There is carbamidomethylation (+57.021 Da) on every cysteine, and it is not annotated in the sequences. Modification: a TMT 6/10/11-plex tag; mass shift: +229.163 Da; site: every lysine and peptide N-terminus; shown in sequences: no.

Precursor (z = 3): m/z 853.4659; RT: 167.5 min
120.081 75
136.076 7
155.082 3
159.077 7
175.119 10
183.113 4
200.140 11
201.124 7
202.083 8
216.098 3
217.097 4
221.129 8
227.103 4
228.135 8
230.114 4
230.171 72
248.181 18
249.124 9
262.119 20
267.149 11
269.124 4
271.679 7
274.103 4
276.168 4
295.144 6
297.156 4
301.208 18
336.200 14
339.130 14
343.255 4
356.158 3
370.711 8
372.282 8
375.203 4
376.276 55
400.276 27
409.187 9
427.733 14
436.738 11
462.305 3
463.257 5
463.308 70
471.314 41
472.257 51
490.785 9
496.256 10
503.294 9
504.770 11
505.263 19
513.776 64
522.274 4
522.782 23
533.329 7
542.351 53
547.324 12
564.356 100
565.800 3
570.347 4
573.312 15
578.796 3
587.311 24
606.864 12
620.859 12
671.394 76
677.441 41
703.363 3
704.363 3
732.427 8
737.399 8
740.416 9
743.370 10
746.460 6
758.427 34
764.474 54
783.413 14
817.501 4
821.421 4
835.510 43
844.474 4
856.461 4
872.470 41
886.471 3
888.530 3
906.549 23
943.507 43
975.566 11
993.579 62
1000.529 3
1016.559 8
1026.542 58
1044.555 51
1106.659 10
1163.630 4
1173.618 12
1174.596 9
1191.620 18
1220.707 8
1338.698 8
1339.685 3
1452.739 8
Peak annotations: y1 376.276 | y2 463.308 | y3 564.356 | y4 677.441 | y5 764.474 | y6 835.510 | y7 906.549 | y8 993.579 | y9 1106.659 | y10 1220.707 | b1 301.208 | b2 400.276 | b3 471.314 | b4 542.351 | b5 671.394 | b6 758.427 | b7 872.470 | b8 943.507 | b9 1044.555 | b10 1191.620 | b11 1338.698 | b12 1452.739 | y3-17 547.324 | y5-18 746.460 | y6-18 817.501 | y7-18 888.530 | y8-18 975.566 | b6-18 740.416 | b9-18 1026.542 | b10-18 1173.618 | b10-17 1174.596 | a2 372.282 | a7 844.474 | a9 1016.559 | a10 1163.630 | internal SA 159.077 | internal IS-18 183.113 | internal NI-28 200.140 | internal IS 201.124 | internal SN 202.083 | internal TF-28 221.129 | internal NI 228.135 | internal SAA 230.114 | internal TF 249.124 | internal FN 262.119 | internal FF-28 267.149 | internal FF 295.144 | internal FNI 375.203 | internal FFN 409.187 | internal FFNI 522.274 | immonium F 120.081 | whole tag 230.171
Assignment: AVAAESNATFFNISAASLTSK
Estimated probability: 0.99
Modified residues: only the fixed ones | Monoisotopic mass: 2557.3794 Da | Precursor error: -1.4 ppm | Bond coverage: 20 of 20 | Species: Homo sapiens | Precursor neutral mass: 2557.376 Da | Residues the ladder does not order: none

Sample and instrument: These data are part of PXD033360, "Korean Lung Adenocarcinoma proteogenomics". Material from Homo sapiens was analysed. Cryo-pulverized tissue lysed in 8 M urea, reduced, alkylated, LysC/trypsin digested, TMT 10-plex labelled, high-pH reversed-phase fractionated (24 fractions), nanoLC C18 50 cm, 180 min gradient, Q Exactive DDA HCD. The sample: material: lung tissue; clinical group: never-smoker lung adenocarcinoma without EGFR or ALK alteration; extract: tryptic peptides, high-pH reversed-phase fraction, global proteome; fraction: 15. Protein digestion was performed with trypsin. Mass spectrometer: Q Exactive. Fragmentation method: HCD.